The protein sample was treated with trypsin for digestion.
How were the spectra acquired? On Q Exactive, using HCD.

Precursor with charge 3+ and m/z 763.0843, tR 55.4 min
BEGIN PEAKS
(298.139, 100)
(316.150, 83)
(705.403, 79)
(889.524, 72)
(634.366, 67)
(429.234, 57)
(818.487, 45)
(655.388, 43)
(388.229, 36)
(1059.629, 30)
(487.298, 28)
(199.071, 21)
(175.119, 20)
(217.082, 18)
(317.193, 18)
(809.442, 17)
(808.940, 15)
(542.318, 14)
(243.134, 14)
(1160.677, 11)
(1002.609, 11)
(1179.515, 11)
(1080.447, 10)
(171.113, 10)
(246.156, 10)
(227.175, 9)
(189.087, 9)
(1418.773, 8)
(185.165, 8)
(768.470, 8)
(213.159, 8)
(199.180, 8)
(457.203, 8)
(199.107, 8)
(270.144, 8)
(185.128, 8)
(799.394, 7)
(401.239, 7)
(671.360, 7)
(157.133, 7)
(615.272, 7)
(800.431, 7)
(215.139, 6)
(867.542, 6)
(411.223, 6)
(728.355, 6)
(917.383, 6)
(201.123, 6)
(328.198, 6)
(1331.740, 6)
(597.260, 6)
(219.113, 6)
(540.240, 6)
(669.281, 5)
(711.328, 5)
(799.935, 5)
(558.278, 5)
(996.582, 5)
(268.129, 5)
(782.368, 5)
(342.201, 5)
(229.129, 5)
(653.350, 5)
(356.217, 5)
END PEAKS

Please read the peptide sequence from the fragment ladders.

The precursor, m/z 763.0843 with charge state 3+, has neutral mass 2286.231 Da.

For the y series, read from the C-terminus and start from water plus a proton (19.018):
y1 175.119: +156.101 = R
y2 246.156: +71.037 = A
y3 317.193: +71.037 = A
y4 388.229: +71.036 = A
y5 487.298: +99.069 = V
y6 634.366: +147.068 = F
y7 705.403: +71.037 = A
y8 818.487: +113.084 = L/I
y9 889.524: +71.037 = A
y10 1002.609: +113.085 = L/I
y11 1059.629: +57.020 = G
y12 1160.677: +101.048 = T
y14 1331.740: +171.063 = a gap (could be G + N, in either order)
y15 1418.773: +87.033 = S
Spacing between the final y ion and MH+: 868.47 = a stretch that the mass alone does not identify

b ladder (N-terminus first), start = proton (1.007):
b2 217.082: +216.075 = a gap (could be D + T, or E + S, in either order)
b3 316.150: +99.068 = V
b4 429.234: +113.084 = L/I
b5 542.318: +113.084 = L/I
b6 671.360: +129.042 = E

Joining the ladders at b 671.360 and y 1418.773: 198.11 = a gap (could be P + T, in either order)

Sequence with mass gaps: <gap 216.075>VLLE<gap 198.11>S<gap 171.063>TGLALAFVAAAR. Each L may be isoleucine.

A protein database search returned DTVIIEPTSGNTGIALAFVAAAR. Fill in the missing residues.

216.075 = DT (calculated 216.075)
198.11 = PT (calculated 198.100)
171.063 = GN (calculated 171.064)
The whole peptide comes to 2286.222 Da, against 2286.231 measured.

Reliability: 99%
Ions assigned:
* 175.119 = y1
* 246.156 = y2
* 317.193 = y3
* 388.229 = y4
* 487.298 = y5
* 634.366 = y6
* 705.403 = y7
* 818.487 = y8
* 889.524 = y9
* 1002.609 = y10
* 1059.629 = y11
* 1160.677 = y12
* 1331.740 = y14
* 1418.773 = y15
* 808.940 = y17 2+
* 217.082 = b2
* 316.150 = b3
* 429.234 = b4
* 542.318 = b5
* 671.360 = b6
* 229.129 = y2-NH3
* 799.935 = y17-H2O 2+
* 800.431 = y17-NH3 2+
* 199.071 = b2-H2O
* 298.139 = b3-H2O
* 411.223 = b4-H2O
* 653.350 = b6-H2O
* 189.087 = a2
* 401.239 = a4
* 157.133 = internal IA-CO
* 171.113 = internal GI
* 185.128 = internal IA
* 185.165 = internal VI-CO
* 199.107 = internal PT
* 199.180 = internal II-CO
* 201.123 = internal TV
* 213.159 = internal VI
* 215.139 = internal IE-CO
* 219.113 = internal AF
* 227.175 = internal II
* 243.134 = internal IE
* 356.217 = internal IIE
* 457.203 = internal PTSGN
* 809.442 = y17 2+ 13C